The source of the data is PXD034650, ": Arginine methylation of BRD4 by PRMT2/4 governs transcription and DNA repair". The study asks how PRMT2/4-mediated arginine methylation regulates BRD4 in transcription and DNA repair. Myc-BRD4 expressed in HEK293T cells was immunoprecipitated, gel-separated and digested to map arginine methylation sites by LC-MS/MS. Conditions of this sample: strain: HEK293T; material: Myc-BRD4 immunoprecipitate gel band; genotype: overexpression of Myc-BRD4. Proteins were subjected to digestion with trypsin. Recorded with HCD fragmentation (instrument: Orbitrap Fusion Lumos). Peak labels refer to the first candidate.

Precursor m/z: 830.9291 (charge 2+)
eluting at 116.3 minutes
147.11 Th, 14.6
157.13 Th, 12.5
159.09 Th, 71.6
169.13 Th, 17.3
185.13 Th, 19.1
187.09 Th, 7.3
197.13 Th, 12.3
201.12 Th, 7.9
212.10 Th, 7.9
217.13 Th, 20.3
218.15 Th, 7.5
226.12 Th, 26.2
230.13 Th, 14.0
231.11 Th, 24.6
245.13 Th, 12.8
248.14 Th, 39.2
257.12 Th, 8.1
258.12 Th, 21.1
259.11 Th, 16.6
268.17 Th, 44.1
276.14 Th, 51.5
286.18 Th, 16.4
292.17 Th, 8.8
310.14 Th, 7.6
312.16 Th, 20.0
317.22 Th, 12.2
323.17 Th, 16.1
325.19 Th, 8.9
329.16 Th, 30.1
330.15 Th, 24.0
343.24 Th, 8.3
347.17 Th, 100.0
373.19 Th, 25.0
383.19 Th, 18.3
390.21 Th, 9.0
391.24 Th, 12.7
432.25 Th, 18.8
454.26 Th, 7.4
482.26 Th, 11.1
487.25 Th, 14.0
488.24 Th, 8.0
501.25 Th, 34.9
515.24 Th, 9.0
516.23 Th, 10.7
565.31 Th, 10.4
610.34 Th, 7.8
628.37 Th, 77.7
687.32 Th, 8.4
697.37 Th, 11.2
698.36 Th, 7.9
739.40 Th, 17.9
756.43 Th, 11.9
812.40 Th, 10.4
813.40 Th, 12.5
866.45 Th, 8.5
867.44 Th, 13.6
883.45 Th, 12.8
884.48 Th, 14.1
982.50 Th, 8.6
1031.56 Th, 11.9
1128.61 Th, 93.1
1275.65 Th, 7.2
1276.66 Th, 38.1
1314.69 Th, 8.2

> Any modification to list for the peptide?
The answer is no.

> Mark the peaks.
[(147.11, "y1+ +K"), (317.22, "y3+ +AV"), (432.25, "y4+ +D"), (628.37, "y6+ +PV"), (756.43, "y7+ +Q"), (1031.56, "y9+ +FQ"), (1128.61, "y10+ +P"), (1314.69, "y11+ +W"), (276.14, "b2+ +QF"), (347.17, "b3+ +A"), (739.40, "y7-NH3+"), (258.12, "b2-H2O+"), (259.11, "b2-NH3+"), (329.16, "b3-H2O+"), (330.15, "b3-NH3+"), (515.24, "b4-H2O+"), (516.23, "b4-NH3+"), (248.14, "a2+"), (169.13, "internal PV-CO"), (197.13, "internal PV"), (217.13, "internal PF-CO"), (226.12, "internal QP"), (245.13, "internal PF"), (257.12, "internal QQ"), (312.16, "internal PVD"), (325.19, "internal QPV"), (373.19, "internal PFQ"), (383.19, "internal PVDA"), (482.26, "internal PVDAV"), (501.25, "internal PFQQ"), (697.37, "internal PFQQPV"), (159.09, "immonium W")]

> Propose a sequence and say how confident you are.
QFAWPFQQPVDAVK
ID confidence: 98%
Not ruled out: n/a

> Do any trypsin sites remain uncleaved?
Missed sites: 0.

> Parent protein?
Bromodomain-containing protein 4 (BRD4, O60885), residues 78 to 91.

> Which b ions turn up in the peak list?
b2 and b3.